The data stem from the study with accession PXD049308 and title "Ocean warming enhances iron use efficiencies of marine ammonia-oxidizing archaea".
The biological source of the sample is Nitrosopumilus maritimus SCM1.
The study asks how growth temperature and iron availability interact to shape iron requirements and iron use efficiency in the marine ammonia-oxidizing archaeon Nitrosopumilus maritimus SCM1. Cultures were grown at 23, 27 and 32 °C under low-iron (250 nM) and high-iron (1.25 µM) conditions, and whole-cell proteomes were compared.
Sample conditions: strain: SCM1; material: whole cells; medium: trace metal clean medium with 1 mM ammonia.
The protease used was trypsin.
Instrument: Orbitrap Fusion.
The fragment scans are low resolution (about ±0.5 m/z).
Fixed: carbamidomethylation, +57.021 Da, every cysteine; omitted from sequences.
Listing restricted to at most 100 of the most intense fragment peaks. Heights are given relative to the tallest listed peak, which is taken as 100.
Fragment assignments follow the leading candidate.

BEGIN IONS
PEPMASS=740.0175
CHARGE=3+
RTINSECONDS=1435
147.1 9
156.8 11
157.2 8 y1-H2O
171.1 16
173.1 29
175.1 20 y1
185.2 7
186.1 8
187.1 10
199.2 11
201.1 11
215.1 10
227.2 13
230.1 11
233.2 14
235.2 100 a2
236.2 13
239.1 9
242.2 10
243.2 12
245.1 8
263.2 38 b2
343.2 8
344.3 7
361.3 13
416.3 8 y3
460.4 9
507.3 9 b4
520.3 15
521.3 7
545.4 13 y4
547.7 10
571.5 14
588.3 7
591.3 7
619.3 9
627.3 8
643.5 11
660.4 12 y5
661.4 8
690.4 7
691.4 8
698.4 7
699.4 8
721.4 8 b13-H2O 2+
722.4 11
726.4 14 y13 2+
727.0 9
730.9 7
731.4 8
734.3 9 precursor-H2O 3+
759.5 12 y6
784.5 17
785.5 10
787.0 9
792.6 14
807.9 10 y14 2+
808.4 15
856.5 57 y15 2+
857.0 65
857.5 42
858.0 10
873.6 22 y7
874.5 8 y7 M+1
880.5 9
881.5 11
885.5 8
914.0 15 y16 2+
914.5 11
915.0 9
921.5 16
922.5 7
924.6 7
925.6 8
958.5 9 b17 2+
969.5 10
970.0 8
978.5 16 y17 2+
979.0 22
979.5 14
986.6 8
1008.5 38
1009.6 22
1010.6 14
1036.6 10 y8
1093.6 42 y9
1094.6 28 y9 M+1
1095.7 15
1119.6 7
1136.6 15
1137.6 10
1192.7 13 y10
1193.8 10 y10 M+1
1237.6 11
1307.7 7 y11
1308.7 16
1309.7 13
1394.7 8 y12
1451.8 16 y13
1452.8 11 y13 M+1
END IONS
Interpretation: YVEDPYGSDVGYNVDEIKR (prob. 99%)
Modified residues: none
Molecular formula: C98H144N24O35
Monoisotopic mass: 2217.0226 Da
Cleavages seen: 17 of 18
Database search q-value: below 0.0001
Species: Nitrosopumilus maritimus
Precursor neutral mass: 2217.031 Da
Residues the ladder does not order: Y1-V2